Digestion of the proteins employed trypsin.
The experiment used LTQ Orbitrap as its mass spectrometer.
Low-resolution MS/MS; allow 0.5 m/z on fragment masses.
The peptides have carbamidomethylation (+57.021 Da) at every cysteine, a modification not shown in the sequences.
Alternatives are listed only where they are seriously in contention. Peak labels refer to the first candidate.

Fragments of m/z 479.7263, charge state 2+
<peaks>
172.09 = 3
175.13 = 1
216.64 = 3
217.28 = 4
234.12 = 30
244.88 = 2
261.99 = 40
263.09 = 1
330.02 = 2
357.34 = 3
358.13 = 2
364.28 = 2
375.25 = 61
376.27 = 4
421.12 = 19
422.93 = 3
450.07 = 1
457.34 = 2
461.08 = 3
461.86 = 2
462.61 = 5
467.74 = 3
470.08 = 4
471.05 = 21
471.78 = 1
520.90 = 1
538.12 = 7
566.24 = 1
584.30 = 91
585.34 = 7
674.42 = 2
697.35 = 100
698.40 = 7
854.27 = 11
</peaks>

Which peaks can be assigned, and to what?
{"234.12": "a2", "261.99": "b2", "357.34": "b3-H2O", "375.25": "b3", "376.27": "b3 isotope", "421.12": "y4", "422.93": "y7++", "538.12": "b4", "584.30": "y5", "585.34": "y5 isotope", "697.35": "y6", "698.40": "y6 isotope"}

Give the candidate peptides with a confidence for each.
NFIYGGCK
Match confidence: 99%
Competing matches: -